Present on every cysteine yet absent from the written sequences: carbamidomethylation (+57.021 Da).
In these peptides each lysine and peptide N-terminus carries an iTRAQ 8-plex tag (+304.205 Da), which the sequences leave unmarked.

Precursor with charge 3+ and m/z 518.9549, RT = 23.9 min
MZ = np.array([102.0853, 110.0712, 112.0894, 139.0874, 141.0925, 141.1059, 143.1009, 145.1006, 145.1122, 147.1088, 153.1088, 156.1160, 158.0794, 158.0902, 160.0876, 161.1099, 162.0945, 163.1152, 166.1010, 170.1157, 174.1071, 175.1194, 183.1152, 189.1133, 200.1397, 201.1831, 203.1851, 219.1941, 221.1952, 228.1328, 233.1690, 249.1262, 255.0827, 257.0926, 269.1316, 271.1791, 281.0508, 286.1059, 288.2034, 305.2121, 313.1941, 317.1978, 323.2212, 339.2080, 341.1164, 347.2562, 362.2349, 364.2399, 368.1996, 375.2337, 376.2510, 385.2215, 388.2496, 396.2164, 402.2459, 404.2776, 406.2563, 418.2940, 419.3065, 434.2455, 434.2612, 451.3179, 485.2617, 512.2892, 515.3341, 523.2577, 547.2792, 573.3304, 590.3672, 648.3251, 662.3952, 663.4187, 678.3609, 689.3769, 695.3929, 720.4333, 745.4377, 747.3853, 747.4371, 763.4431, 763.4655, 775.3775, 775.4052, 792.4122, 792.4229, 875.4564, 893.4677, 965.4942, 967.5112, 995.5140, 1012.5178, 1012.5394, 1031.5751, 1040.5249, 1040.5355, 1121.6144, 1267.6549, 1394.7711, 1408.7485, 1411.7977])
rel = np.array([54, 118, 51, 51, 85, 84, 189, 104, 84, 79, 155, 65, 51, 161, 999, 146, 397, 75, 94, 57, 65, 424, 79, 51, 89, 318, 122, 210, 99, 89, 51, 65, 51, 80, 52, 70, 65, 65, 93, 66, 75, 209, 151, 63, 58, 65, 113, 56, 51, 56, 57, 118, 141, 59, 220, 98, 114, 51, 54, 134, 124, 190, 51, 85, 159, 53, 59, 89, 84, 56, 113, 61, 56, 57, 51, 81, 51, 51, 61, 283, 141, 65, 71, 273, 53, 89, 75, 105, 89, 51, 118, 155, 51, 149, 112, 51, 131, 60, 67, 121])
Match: ERSDTFINLR
Confidence in the match: 99%
Modified residues: only the fixed ones; Formula: C60[13C]7H111N20[15N]O21; Intensity explained: 29%; Backbone bonds with an ion: 8 of 9; Neutral mass: 1553.843 Da; Residues whose order the peaks leave open: S3-D4
Annotated peaks:
175.12 → y1
288.20 → y2
402.25 → y3
515.33 → y4
662.40 → y5
763.44 → y6
965.49 → y8
1121.61 → y9
434.26 → b1
590.37 → b2
792.41 → b4
893.47 → b5
1040.54 → b6
1267.65 → b8
158.09 → y1-NH3
271.18 → y2-NH3
385.22 → y3-NH3
745.44 → y6-H2O
573.33 → b2-NH3
775.38 → b4-NH3
875.46 → b5-H2O
406.26 → a1
1012.54 → a6
305.21 → cleaved tag

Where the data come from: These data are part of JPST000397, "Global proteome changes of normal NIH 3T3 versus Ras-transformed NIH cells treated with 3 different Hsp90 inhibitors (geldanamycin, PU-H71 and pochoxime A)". Origin (species): Mus musculus. Recorded for this sample: material: cultured fibroblast cells; time: 24 h treatment; medium: DMEM with 10% fetal bovine serum; mixed in run: normal NIH-3T3 and Ras-transformed NIH-3T3 cells treated with vehicle (DMSO), geldanamycin, PU-H71 or pochoxime A. Enzyme used for proteolysis: trypsin. Run on TripleTOF 5600.